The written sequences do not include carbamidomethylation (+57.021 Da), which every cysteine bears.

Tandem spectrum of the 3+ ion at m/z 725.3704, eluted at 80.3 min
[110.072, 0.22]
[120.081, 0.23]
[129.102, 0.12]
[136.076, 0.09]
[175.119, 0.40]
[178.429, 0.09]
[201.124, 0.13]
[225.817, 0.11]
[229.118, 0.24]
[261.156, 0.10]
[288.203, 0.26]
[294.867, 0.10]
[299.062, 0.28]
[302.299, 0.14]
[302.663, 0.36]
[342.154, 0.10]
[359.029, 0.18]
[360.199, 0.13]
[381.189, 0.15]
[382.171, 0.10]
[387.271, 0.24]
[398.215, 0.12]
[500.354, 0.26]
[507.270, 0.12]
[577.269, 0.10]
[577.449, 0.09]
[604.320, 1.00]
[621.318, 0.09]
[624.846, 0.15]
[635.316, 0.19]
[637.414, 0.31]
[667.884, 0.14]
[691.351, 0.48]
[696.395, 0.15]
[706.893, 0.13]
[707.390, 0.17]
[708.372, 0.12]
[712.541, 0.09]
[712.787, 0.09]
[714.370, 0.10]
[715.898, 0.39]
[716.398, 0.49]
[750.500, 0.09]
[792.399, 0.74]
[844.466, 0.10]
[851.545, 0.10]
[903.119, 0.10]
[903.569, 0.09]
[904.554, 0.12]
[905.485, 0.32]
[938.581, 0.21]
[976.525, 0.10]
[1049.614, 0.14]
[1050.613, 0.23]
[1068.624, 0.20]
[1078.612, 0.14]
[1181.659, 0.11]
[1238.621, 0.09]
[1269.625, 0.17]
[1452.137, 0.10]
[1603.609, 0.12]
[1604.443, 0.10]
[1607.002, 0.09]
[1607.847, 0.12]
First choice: LDSQK(+114.04)HIDFALTSPFGGAR, 99%
Explained intensity: 41%
Backbone bonds with an ion: 10 of 18
Taxon: Phaffia rhodozyma
What each peak is: Imm-H = 110.072, Imm-F = 120.081, y1 = 175.119, a2 = 201.124, b2 = 229.118, y6++ = 302.663, y4 = 360.199, y5 = 507.270, y6 = 604.320, b10++ = 635.316, y7 = 691.351, y8 = 792.399, y9 = 905.485, y10 = 976.525, y12 = 1238.621, b10 = 1269.625

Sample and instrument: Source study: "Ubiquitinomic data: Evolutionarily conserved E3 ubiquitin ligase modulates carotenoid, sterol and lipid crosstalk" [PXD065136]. The sample comes from Phaffia rhodozyma. Experimental condition: strain: CBS 6938; material: cells; time: 12 h culture; extract: K-ε-GG ubiquitin remnant peptide enrichment. Protein digestion was performed with trypsin. Fragmentation by HCD; spectra measured on Q Exactive HF-X.